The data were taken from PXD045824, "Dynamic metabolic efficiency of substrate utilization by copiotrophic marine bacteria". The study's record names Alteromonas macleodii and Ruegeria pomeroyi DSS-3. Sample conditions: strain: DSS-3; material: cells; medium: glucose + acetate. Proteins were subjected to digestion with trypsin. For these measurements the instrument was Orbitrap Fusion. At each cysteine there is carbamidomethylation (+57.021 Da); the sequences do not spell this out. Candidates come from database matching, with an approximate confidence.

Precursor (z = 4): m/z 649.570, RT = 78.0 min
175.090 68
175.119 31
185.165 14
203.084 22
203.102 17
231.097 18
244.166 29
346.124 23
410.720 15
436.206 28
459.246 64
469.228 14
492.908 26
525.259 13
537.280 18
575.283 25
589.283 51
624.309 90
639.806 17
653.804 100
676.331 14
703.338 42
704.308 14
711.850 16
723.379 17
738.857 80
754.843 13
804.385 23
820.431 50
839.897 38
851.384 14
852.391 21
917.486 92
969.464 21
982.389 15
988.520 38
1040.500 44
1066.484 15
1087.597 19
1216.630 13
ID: AMPAETRDLGEAHEVAPPVSNFTR
Match confidence: 90%
Modified residues: none
Formula: C111H175N33O37S
Theoretical neutral mass: 2594.2547 Da
Explained intensity: 50%
Backbone bonds with an ion: 10 of 23
Species: Ruegeria pomeroyi
Order not shown by the fragments: A1-M2, P3-H13, N21-T23
Labelled peaks: y1 at 175.119 | y4 at 537.280 | y5 at 624.309 | y6 at 723.379 | y7 at 820.431 | y7^2 at 410.720 | y8 at 917.486 | y8^2 at 459.246 | y9 at 988.520 | y10 at 1087.597 | y11 at 1216.630 | b2 at 203.084 | b14^2 at 754.843 | b15^2 at 804.385 | b16^2 at 839.897 | a2 at 175.090 | ET-28 internal at 203.102 | ET internal at 231.097